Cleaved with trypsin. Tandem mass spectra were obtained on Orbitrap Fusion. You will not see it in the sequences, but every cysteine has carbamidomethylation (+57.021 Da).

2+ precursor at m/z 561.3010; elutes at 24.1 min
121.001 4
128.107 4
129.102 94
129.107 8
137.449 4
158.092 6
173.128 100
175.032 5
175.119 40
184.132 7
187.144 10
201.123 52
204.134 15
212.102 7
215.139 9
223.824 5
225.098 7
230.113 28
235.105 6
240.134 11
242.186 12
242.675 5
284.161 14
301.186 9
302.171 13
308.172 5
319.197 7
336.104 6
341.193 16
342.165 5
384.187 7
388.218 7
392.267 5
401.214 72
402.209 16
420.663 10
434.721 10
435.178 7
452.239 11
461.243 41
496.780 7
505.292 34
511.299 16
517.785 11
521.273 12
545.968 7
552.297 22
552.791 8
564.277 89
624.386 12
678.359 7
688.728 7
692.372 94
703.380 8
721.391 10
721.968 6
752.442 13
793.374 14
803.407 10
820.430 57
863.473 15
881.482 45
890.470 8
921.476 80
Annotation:
175.119  y1
401.214  y3
564.277  y4
692.372  y5
820.430  y6
921.476  y7
461.243  y7^2
517.785  y8^2
201.123  b2
302.171  b3
721.391  b6
158.092  y1-NH3
384.187  y3-NH3
803.407  y6-NH3
402.209  y6-NH3^2
452.239  y7-H2O^2
284.161  b3-H2O
703.380  b6-H2O
173.128  a2
552.297  parent-H2O^2
552.791  parent-NH3^2
187.144  int LT-CO
212.102  int TQ-H2O
215.139  int LT
230.113  int TQ
521.273  int TQKY
Rank 1: SLTQKYPER (secure, 99%)
Molecular formula: C49H80N14O16; Precursor error: -0.2 ppm; Bond coverage: 7 of 8; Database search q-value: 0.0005; Residues the ladder does not order: P7-E8